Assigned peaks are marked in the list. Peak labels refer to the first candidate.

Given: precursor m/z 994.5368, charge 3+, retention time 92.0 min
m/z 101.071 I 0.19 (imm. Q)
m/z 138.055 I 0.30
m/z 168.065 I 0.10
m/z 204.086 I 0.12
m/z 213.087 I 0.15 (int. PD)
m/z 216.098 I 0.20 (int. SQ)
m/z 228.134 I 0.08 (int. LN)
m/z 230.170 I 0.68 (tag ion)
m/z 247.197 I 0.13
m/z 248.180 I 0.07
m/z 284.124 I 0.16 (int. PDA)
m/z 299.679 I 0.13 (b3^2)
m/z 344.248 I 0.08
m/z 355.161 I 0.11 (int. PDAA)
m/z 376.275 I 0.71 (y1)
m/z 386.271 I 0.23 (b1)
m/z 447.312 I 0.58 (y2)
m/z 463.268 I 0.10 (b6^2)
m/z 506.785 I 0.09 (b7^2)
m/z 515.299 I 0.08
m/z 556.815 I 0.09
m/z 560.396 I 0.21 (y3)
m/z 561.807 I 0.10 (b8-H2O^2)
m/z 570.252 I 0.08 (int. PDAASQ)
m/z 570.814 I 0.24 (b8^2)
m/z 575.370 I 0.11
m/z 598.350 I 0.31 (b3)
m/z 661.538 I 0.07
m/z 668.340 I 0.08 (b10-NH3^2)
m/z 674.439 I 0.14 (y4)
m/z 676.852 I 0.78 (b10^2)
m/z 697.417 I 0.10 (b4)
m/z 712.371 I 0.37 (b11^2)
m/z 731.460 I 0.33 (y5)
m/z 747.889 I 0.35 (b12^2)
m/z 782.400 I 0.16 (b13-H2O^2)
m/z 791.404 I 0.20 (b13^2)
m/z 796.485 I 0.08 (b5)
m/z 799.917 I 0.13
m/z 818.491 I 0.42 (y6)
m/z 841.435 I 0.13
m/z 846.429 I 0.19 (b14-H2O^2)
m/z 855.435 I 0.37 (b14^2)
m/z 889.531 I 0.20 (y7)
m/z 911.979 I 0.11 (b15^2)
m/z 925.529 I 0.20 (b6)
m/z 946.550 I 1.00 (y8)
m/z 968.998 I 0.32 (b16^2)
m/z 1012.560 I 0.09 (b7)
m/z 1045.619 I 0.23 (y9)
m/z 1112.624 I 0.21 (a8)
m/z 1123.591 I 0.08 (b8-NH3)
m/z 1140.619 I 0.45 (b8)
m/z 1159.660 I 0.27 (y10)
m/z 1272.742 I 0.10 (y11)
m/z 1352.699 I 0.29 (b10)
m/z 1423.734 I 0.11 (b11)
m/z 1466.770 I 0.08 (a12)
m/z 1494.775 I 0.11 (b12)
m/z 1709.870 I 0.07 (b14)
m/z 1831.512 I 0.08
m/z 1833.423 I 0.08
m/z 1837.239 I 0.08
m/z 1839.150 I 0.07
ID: (+229.16)-RPDVVESQPDAASQLNVGASGNLAK(+229.16) [0.99]
Modified residues: a TMT 6/10/11-plex tag on the N-terminus and a TMT 6/10/11-plex tag on K25
Monoisotopic mass: 2980.5984 Da
Matched intensity: 87%
Bonds covered: 22 of 24
Organism: Mus musculus
Precursor neutral mass: 2980.589 Da

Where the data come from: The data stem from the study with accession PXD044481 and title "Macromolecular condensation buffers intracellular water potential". Sample organism: Mus musculus. The sample: material: primary lung fibroblasts; tmt channels: control, hypoosmotic, hyperosmotic, low temperature, high temperature (duplicates) mixed in one run. Cleaved with trypsin. Measured on Q Exactive (HCD).